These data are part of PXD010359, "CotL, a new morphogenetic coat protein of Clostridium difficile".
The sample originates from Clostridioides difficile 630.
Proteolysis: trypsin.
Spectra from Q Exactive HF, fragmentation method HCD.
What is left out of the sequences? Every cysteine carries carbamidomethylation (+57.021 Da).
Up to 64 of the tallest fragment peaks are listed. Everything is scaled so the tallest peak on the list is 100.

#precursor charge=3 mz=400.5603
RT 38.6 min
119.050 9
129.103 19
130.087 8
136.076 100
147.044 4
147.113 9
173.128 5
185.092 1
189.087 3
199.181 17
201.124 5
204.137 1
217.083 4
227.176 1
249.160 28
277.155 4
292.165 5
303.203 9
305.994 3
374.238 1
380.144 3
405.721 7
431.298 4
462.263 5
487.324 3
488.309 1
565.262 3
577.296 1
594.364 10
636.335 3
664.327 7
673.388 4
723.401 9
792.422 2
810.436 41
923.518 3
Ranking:
1. YLISEYKGVK	0.99
Modified residues: none | Molecular formula: C57H90N12O16 | Monoisotopic mass: 1198.6598 Da | Protein: (R)-2-hydroxyisocaproyl-CoA dehydratase beta subunit (hadC, Q5U923) | Protein positions: 135-144 | Order taken from the database: Y1-L2, G8-V9
Peak assignments:
* 129.103 = y1-H2O
* 130.087 = y1-NH3
* 136.076 = imm. Y
* 147.113 = y1
* 173.128 = internal-IS-CO
* 189.087 = internal-SE-CO
* 199.181 = internal-LI-CO
* 201.124 = internal-IS
* 217.083 = internal-SE
* 227.176 = internal-LI
* 249.160 = a2
* 277.155 = b2
* 292.165 = internal-YK
* 303.203 = y3
* 380.144 = internal-SEY
* 405.721 = y7^2
* 431.298 = y4
* 462.263 = y8^2
* 594.364 = y5
* 723.401 = y6
* 792.422 = y7-H2O
* 810.436 = y7
* 923.518 = y8